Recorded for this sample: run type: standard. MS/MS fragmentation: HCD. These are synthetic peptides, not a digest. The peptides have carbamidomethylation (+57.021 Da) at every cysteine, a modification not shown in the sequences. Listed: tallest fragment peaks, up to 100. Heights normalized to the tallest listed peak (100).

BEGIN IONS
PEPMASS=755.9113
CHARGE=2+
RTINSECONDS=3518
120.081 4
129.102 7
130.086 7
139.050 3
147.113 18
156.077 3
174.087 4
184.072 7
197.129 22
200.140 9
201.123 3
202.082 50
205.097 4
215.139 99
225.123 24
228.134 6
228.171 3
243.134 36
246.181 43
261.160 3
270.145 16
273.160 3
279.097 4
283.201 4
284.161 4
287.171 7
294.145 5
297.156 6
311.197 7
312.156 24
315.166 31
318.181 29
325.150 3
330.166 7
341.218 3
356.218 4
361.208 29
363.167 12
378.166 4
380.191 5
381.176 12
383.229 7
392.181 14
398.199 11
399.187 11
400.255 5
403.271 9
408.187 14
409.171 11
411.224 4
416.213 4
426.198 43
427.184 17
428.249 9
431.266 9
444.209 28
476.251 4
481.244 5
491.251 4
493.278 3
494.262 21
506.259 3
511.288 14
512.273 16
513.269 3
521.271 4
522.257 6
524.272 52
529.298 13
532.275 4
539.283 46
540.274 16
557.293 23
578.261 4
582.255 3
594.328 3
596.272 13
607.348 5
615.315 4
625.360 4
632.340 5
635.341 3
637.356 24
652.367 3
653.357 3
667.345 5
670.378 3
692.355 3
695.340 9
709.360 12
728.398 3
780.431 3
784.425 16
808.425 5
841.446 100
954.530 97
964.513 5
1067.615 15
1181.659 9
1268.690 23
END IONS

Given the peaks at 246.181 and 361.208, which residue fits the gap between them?
The spacing comes out at 115.027. That corresponds to aspartate (D), residue mass 115.027.

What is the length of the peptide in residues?
The peptide has 13 residues.

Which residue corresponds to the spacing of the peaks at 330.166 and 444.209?
The step is 114.043; asparagine (N) has residue mass 114.043 and matches it.

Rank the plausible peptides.
  ELSNILGFIYDVK [firm, 99%]

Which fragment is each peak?
120.081 -> Imm-F; 129.102 -> y1-H2O; 130.086 -> y1-NH3; 147.113 -> y1; 174.087 -> int SN-CO; 184.072 -> int SN-H2O; 200.140 -> int NI-CO; 201.123 -> int LS; 202.082 -> int SN; 205.097 -> int GF; 215.139 -> a2; 225.123 -> b2-H2O; 228.134 -> int NI; 228.171 -> y2-H2O; 243.134 -> b2; 246.181 -> y2; 261.160 -> int FI; 279.097 -> int YD; 297.156 -> int LSN-H2O; 312.156 -> b3-H2O; 315.166 -> int LSN; 318.181 -> int LGF; 330.166 -> b3; 341.218 -> int NIL; 361.208 -> y3; 378.166 -> int YDV; 392.181 -> int IYD; 416.213 -> a4; 426.198 -> b4-H2O; 427.184 -> b4-NH3; 428.249 -> int LSNI; 431.266 -> int ILGF; 444.209 -> b4; 481.244 -> int GFIY; 491.251 -> int IYDV; 506.259 -> y4-H2O; 524.272 -> y4; 529.298 -> a5; 539.283 -> b5-H2O; 557.293 -> b5; 637.356 -> y5; 652.367 -> b6-H2O; 653.357 -> b6-NH3; 670.378 -> b6; 784.425 -> y6; 841.446 -> y7; 954.530 -> y8; 1067.615 -> y9; 1181.659 -> y10; 1268.690 -> y11

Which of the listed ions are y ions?
y1, y2, y3, y4, y5, y6, y7, y8, y9, y10 and y11.

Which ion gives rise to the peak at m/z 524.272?
The ion observed at m/z 524.272 is y4. It represents the last 4 residues (YDVK), charge 1+.

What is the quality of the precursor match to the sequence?
The computed m/z is 755.9112; the error is therefore +0.1 ppm.